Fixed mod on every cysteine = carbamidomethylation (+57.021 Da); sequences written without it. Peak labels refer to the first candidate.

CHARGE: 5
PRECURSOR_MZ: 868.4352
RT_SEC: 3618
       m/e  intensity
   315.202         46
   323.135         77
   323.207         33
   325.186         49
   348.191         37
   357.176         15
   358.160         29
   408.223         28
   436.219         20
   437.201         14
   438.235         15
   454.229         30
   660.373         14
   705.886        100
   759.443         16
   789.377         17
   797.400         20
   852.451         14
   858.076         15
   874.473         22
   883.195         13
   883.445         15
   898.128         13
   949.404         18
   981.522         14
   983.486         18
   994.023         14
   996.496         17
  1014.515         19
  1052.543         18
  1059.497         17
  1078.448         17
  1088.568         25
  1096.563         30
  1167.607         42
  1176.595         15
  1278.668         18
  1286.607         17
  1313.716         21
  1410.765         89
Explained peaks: 315.202 [y3 +APK] | 660.373 [y6 +TMI] | 759.443 [y7 +V] | 874.473 [y8 +D] | 1088.568 [y10 +DV] | 1313.716 [y12 +PK] | 1410.765 [y13 +P] | 705.886 [y13++] | 994.023 [y18++] | 852.451 [y23+++] | 898.128 [y24+++ +H] | 1014.515 [y27+++ +MFA] | 1176.595 [y32+++] | 358.160 [b3 +DIE] | 1167.607 [y21-NH3++] | 437.201 [b4-H2O] | 323.207 [int. PPK] | 325.186 [int. PNL] | 357.176 [int. NLE] | 438.235 [int. PPKD] | 454.229 [int. IEPN]
Shortlist:
- DIEPNLEAGNMLMFAHGFNIHFGCIVPPKDVDVTMIAPK - 90%
Mods: only the fixed ones
Calculated mass: 4337.1145 Da
Error: +5.8 ppm
Cleavages seen: 13 of 38
Source protein: Ketol-acid reductoisomerase (NADP(+)) (ilvC, C7GFH3)
Protein positions: 94-132
Residues the ladder does not order: D1-E3, P4-E7, A8-L12, M13-A15, G17-H21, F22-V26, P28-K29, D30-V31, T34-I36, A37-K39
Probable second peptide in the scan: IYAFPDANNCPWGDLKVDVVLECSGFYTSK (4+, m/z 867.16): 348.191 [b3] | 789.377 [y7] | 949.404 [y8] | 1078.448 [y9]

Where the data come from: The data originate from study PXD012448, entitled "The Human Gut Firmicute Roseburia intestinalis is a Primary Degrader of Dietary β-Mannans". The sample comes from Roseburia intestinalis L1-82. Recorded for this sample: strain: L1-82; genome: PRJNA30005; medium: YCFA with 0.5% glucose; time: mid-exponential phase. Proteolytic enzyme: trypsin. Which instrument and fragmentation? Q Exactive and HCD.